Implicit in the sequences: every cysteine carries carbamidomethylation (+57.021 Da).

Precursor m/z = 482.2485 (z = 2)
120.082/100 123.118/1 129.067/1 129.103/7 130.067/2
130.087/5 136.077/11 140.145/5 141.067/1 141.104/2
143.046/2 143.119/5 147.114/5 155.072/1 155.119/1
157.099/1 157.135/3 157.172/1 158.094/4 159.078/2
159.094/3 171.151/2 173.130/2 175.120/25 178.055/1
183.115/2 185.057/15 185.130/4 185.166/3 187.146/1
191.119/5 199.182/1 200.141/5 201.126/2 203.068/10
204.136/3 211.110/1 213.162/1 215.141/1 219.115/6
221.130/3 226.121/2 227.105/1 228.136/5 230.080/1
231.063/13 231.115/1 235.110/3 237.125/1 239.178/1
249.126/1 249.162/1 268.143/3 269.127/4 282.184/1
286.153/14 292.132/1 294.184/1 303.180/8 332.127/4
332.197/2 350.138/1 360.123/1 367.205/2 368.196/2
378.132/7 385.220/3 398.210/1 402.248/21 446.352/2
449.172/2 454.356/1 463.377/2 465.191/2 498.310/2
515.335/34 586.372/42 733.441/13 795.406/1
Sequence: DDFALVQR
Assignment confidence: 99%
Modifications: none
Monoisotopic mass: 962.4821 Da
Precursor mass error: +0.3 ppm
Backbone bonds with an ion: 6 of 7
Protein match: Coiled-coil and C2 domain-containing protein 1A (CC2D1A, Q6P1N0)
Position in protein: 556-563
Precursor neutral mass: 962.482 Da
Order not shown by the fragments: none
Fragment annotation: imm F = 120.082 | y5 = 586.372 | y4 = 515.335 | y1 = 175.120 | y3 = 402.248 | y2-NH3 = 286.153 | y6 = 733.441 | b2 = 231.063 | a2 = 203.068 | y2 = 303.180 | b3 = 378.132 | int(FA) = 219.115 | int(FA-CO) = 191.119 | int(VQ) = 228.136 | int(VQ-CO) = 200.141 | int(AL) = 185.130 | y1-NH3 = 158.094 | y3-NH3 = 385.220 | int(LV-CO) = 185.166 | int(AL-CO) = 157.135 | int(FAL) = 332.197 | b4 = 449.172 | y4-NH3 = 498.310 | b3-H2O = 360.123 | a3 = 350.138 | int(LV) = 213.162

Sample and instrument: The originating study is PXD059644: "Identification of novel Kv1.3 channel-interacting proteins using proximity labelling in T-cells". The sample derives from Homo sapiens. Proximity-labelling proteomics to find proteins interacting with the Kv1.3 potassium channel in Jurkat T cells. TurboID was fused to the N or C terminus of Kv1.3, or to a C-terminal fusion lacking the PDZ-binding motif, and stably expressed. Biotinylated proteins (streptavidin pull-down) and whole-cell proteomes were compared with untransduced control cells (n=3 per group). The sample: strain: Jurkat clone E6-1; material: cells; medium: RPMI-1640 with 10% FBS. Proteins were proteolysed with trypsin. Run on Q Exactive. Processing: isotope clusters collapsed and converted to charge 1; other peaks left as measured.